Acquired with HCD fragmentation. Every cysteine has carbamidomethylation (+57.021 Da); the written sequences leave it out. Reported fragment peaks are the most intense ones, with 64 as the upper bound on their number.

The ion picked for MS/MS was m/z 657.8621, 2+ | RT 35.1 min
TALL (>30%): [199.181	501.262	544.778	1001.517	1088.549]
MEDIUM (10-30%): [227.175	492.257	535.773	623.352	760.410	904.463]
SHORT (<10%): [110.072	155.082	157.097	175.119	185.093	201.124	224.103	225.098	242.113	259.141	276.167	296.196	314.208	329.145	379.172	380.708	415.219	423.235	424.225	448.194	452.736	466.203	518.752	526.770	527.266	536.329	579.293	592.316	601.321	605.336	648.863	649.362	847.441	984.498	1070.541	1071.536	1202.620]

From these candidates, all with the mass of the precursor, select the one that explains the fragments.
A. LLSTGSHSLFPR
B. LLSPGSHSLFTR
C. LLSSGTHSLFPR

Selected: B, LLSPGSHSLFTR.

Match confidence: 0.99
Explained peaks:
H immonium: 110.072
PG internal: 155.082
SP-CO internal: 157.097
y1+: 175.119
SP internal: 185.093
a2+: 199.181
LS internal: 201.124
SPG-H2O internal: 224.103
SH internal: 225.098
b2+: 227.175
SPG internal: 242.113
y2-NH3+: 259.141
y2+: 276.167
b3-H2O+: 296.196
b3+: 314.208
SPGS internal: 329.145
PGSH internal: 379.172
y6++: 380.708
y7-H2O++: 415.219
y3+: 423.235
y7++: 424.225
y8++: 452.736
PGSHS internal: 466.203
y9-H2O++: 492.257
y9++: 501.262
y10-H2O++: 535.773
y10++: 544.778
PGSHSL internal: 579.293
y11-H2O++: 592.316
y11++: 601.321
y5-H2O+: 605.336
y5+: 623.352
p-H2O++: 648.863
p-H2O++ 13C: 649.362
y6+: 760.410
y7+: 847.441
y8+: 904.463
y9-NH3+: 984.498
y9+: 1001.517
y10-H2O+: 1070.541
y10-H2O+ 13C: 1071.536
y10+: 1088.549